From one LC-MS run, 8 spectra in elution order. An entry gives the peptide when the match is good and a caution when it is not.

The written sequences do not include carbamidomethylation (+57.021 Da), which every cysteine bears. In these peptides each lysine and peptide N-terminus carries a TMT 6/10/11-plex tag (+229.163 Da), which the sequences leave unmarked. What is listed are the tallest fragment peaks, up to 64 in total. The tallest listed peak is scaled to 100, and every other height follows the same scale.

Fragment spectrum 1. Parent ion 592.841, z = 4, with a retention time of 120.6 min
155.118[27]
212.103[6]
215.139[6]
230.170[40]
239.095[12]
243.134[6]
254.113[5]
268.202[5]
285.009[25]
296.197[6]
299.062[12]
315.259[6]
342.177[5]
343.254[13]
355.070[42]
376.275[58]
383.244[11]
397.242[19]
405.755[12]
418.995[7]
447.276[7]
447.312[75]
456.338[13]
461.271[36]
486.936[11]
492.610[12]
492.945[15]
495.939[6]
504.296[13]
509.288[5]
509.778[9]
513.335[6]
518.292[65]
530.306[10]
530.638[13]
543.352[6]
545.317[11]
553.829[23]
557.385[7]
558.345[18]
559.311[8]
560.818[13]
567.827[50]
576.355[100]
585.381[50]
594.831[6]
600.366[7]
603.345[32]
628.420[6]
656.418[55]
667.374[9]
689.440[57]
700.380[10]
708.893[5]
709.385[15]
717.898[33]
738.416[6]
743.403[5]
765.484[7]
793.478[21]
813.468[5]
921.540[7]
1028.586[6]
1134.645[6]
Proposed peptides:
1. ILEAHQNVAQM[+15.9949]PLVEAK via the M+3 peak (prob. 0.85)
2. ILEAHQNVAQMP[+15.9949]LVEAK via the M+3 peak (prob. 0.10)
Too few site-determining ions to place the modification firmly.
Bonds covered: 13 of 16
Assigned peaks (first sequence):
376.28  y1 +K
447.31  y2 +A
576.36  y3 +E
343.25  b1 +I
456.34  b2 +L
585.38  b3 +E
656.42  b4 +A
793.48  b5 +H
397.24  b5^2
921.54  b6 +Q
461.27  b6^2
518.29  b7^2 +N
1134.65  b8 +V
567.83  b8^2
603.35  b9^2 +A
667.37  b10^2 +Q
558.35  y3-H2O
509.29  b7-H2O^2
509.78  b7-NH3^2
559.31  b8-NH3^2
594.83  b9-NH3^2
315.26  a1
557.39  a3
628.42  a4
765.48  a5
215.14  internal-LE-CO
243.13  internal-LE
342.18  internal-QNV
230.17  cleaved tag

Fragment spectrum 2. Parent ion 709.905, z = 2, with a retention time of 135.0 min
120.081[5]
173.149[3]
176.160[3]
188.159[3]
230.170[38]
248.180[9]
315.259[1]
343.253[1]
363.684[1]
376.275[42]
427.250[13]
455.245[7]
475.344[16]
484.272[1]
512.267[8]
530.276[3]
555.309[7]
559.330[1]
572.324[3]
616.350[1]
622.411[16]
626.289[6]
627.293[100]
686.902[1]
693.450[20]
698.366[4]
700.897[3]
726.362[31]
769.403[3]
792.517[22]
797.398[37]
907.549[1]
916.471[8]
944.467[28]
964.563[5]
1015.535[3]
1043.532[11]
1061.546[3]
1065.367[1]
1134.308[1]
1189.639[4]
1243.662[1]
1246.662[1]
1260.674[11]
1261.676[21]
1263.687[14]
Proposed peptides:
1. D[-18.0106]GAGDVAFVK (prob. 0.85)
Bonds covered: 7 of 9
Assigned peaks:
376.28  y1 +K
475.34  y2 +V
622.41  y3 +F
693.45  y4 +A
792.52  y5 +V
907.55  y6 +D
964.56  y7 +G
455.25  b3 +D[-18.0106]GA
512.27  b4 +G
627.29  b5 +D
726.36  b6 +V
797.40  b7 +A
944.47  b8 +F
1043.53  b9 +V
427.25  a3
484.27  a4
698.37  a6
769.40  a7
916.47  a8
1015.54  a9
700.90  parent-H2O^2
120.08  Imm-F
230.17  cleaved tag

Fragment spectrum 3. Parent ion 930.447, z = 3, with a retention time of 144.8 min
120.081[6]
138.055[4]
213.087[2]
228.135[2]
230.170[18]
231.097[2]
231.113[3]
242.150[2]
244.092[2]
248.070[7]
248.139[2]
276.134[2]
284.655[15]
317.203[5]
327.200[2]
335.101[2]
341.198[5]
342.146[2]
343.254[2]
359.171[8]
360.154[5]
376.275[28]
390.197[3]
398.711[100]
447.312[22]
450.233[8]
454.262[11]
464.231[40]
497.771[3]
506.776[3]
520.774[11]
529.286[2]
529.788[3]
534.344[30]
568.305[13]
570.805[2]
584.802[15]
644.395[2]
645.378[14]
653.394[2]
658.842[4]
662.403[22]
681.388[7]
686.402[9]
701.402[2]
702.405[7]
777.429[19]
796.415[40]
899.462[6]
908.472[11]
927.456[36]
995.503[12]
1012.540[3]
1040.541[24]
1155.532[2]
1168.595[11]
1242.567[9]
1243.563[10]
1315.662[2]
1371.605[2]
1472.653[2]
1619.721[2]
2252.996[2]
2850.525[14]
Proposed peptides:
1. SHNLDMIQFTESCSMDQSAK via the M+2 peak (prob. 0.99)
Bonds covered: 19 of 19
Assigned peaks:
376.28  y1 +K
447.31  y2 +A
534.34  y3 +S
662.40  y4 +Q
777.43  y5 +D
908.47  y6 +M
995.50  y7 +S
1155.53  y8 +C
1242.57  y9 +S
1371.61  y10 +E
1472.65  y11 +T
1619.72  y12 +F
317.20  b1 +S
454.26  b2 +H
568.31  b3 +N
284.66  b3^2
681.39  b4 +L
341.20  b4^2
796.42  b5 +D
398.71  b5^2
927.46  b6 +M
464.23  b6^2
1040.54  b7 +I
520.77  b7^2
1168.60  b8 +Q
584.80  b8^2
1315.66  b9 +F
644.40  y4-H2O
645.38  y4-NH3
390.20  b5-NH3^2
653.39  a4
899.46  a6
1012.54  a7
213.09  internal-TE-H2O
228.14  internal-NL
231.10  internal-TE
242.15  internal-IQ
244.09  internal-DQ
248.07  internal-SC
248.14  internal-QF-CO
276.13  internal-QF
335.10  internal-SCS
120.08  Imm-F
230.17  cleaved tag
1243.56  y9+i

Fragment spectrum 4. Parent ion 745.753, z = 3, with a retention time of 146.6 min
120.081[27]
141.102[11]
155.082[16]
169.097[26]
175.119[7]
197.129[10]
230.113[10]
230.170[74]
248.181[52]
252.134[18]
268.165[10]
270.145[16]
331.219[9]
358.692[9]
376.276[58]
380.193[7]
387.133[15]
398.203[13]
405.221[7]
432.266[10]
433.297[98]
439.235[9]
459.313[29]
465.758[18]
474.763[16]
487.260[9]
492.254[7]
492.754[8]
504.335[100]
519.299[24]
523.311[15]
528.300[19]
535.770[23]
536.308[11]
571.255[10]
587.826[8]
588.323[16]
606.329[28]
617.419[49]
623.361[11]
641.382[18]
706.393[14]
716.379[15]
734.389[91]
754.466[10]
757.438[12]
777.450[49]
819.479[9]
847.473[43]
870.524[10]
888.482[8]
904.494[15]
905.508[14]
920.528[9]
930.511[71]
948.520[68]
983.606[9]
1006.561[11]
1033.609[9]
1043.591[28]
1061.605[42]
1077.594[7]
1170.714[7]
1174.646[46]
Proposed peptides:
1. TTSSQLTLPATQCLAGK (prob. 0.99)
Bonds covered: 16 of 16
Assigned peaks:
376.28  y1 +K
433.30  y2 +G
504.34  y3 +A
617.42  y4 +L
777.45  y5 +C
905.51  y6 +Q
1006.56  y7 +T
1077.59  y8 +A
1174.65  y9 +P
587.83  y9^2
331.22  b1 +T
432.27  b2 +T
519.30  b3 +S
606.33  b4 +S
734.39  b5 +Q
847.47  b6 +L
948.52  b7 +T
1061.61  b8 +L
888.48  y6-NH3
588.32  b4-H2O
716.38  b5-H2O
930.51  b7-H2O
1043.59  b8-H2O
706.39  a5
819.48  a6
920.53  a7
1033.61  a8
141.10  internal-PA-CO
169.10  internal-PA
230.11  internal-TQ
252.13  internal-PAT-H2O
270.15  internal-PAT
398.20  internal-PATQ
230.17  cleaved tag

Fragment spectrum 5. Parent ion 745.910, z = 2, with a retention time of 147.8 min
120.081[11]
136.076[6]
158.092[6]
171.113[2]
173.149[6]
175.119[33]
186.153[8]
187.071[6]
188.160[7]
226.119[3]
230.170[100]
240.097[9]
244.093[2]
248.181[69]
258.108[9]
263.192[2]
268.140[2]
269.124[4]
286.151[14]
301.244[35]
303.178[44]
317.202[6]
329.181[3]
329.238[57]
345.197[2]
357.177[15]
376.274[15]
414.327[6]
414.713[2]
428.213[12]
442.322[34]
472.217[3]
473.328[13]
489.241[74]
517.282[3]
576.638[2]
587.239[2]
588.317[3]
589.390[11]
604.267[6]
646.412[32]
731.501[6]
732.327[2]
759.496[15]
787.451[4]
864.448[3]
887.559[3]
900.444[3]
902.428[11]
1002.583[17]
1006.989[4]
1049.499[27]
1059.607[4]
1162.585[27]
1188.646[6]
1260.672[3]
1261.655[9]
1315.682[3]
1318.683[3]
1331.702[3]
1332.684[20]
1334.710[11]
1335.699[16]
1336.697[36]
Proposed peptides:
1. VIFGIQDGEQR (prob. 0.99)
Bonds covered: 10 of 10
Assigned peaks:
175.12  y1 +R
303.18  y2 +Q
489.24  y4 +GE
604.27  y5 +D
732.33  y6 +Q
902.43  y8 +GI
1049.50  y9 +F
1162.59  y10 +I
329.24  b1 +V
442.32  b2 +I
589.39  b3 +F
646.41  b4 +G
759.50  b5 +I
887.56  b6 +Q
1002.58  b7 +D
1059.61  b8 +G
1188.65  b9 +E
158.09  y1-NH3
286.15  y2-NH3
472.22  y4-NH3
587.24  y5-NH3
301.24  a1
414.33  a2
731.50  a5
171.11  internal-GI
187.07  internal-GE
240.10  internal-EQ-H2O
244.09  internal-QD
258.11  internal-EQ
357.18  internal-IQD
120.08  Imm-F
230.17  cleaved tag

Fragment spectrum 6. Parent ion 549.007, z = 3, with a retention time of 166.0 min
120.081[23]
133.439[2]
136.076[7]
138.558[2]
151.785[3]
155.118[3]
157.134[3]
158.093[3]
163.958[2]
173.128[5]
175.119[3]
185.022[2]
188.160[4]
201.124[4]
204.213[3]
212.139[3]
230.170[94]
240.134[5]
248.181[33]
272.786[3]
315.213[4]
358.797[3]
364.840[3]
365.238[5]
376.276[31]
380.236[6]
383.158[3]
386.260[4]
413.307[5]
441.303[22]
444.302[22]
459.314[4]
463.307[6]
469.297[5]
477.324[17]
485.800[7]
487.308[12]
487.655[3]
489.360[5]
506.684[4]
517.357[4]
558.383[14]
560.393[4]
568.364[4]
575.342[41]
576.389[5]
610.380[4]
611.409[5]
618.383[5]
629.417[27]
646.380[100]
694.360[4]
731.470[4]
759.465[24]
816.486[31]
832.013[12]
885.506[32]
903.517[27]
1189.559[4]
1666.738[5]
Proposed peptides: none found

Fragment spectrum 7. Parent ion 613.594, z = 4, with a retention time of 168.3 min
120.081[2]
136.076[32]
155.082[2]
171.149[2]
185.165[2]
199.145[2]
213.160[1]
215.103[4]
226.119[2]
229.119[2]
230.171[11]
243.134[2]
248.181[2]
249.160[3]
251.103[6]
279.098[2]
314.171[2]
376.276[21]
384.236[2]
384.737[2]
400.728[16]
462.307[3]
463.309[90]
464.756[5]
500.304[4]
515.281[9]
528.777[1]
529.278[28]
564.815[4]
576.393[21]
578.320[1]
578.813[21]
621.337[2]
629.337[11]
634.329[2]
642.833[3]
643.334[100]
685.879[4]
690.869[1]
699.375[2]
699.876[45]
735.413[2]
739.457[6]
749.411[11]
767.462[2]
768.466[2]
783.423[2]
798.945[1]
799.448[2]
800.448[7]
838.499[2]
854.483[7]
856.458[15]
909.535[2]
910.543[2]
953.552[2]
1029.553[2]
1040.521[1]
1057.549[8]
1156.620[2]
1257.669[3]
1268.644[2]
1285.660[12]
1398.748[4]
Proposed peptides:
1. LRGEDQEVELVVDYISK via the M+1 peak (prob. 0.99)
Bonds covered: 12 of 16
Assigned peaks:
376.28  y1 +K
463.31  y2 +S
576.39  y3 +I
739.46  y4 +Y
854.48  y5 +D
953.55  y6 +V
800.45  b5
400.73  b5^2
464.76  b6^2 +Q
1057.55  b7 +E
529.28  b7^2
1156.62  b8 +V
578.81  b8^2
1285.66  b9 +E
643.33  b9^2
1398.75  b10 +L
699.88  b10^2
749.41  b11^2 +V
798.95  b12^2 +V
856.46  b13^2 +D
783.42  b5-NH3
1040.52  b7-NH3
1268.64  b9-NH3
634.33  b9-H2O^2
690.87  b10-H2O^2
1029.55  a7
1257.67  a9
171.15  internal-VV-CO
185.17  internal-LV-CO
199.15  internal-VV
213.16  internal-LV
215.10  internal-VD
229.12  internal-EV
243.13  internal-EL
251.10  internal-DY-CO
279.10  internal-DY
314.17  internal-VVD
136.08  Imm-Y
230.17  cleaved tag
799.45  b12^2+i

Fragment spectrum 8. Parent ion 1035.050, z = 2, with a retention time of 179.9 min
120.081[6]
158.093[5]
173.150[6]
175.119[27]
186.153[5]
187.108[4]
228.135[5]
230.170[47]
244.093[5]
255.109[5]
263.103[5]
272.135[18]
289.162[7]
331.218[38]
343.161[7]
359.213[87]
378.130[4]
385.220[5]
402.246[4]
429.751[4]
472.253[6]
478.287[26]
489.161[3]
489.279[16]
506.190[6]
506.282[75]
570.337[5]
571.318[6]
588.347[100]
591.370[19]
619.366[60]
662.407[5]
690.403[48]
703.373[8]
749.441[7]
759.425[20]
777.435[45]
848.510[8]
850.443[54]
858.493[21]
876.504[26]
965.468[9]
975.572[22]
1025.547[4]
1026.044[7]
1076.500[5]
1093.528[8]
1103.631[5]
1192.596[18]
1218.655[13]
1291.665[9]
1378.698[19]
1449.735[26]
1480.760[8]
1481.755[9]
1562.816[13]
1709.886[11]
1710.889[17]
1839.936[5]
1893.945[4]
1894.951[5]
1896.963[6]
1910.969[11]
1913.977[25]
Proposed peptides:
1. EFLASVVQDFDVSLNR via the M+1 peak (prob. 0.99)
Bonds covered: 15 of 15
Assigned peaks:
175.12  y1 +R
289.16  y2 +N
402.25  y3 +L
489.28  y4 +S
588.35  y5 +V
703.37  y6 +D
850.44  y7 +F
965.47  y8 +D
1093.53  y9 +Q
1192.60  y10 +V
1291.67  y11 +V
1378.70  y12 +S
1449.74  y13 +A
1562.82  y14 +L
1709.89  y15 +F
359.21  b1 +E
506.28  b2 +F
619.37  b3 +L
690.40  b4 +A
777.44  b5 +S
876.50  b6 +V
975.57  b7 +V
1103.63  b8 +Q
1218.66  b9 +D
1480.76  b11 +FD
158.09  y1-NH3
272.14  y2-NH3
385.22  y3-NH3
472.25  y4-NH3
570.34  y5-H2O
571.32  y5-NH3
1076.50  y9-NH3
759.43  b5-H2O
858.49  b6-H2O
331.22  a1
478.29  a2
591.37  a3
662.41  a4
749.44  a5
848.51  a6
1025.55  parent-H2O^2
1026.04  parent-NH3^2
187.11  internal-SV
228.14  internal-VQ
244.09  internal-QD
263.10  internal-DF
343.16  internal-VQD
378.13  internal-DFD
506.19  internal-QDFD
120.08  Imm-F
230.17  cleaved tag
1481.76  b11+i
1710.89  y15+i

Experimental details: Sample source (organism): Homo sapiens. Experimental condition: material: lung tissue; clinical group: never-smoker lung adenocarcinoma without EGFR or ALK alteration; extract: tryptic peptides, high-pH reversed-phase fraction, global proteome; fraction: 9. Enzyme used for proteolysis: trypsin. Spectra from Q Exactive, fragmentation method HCD.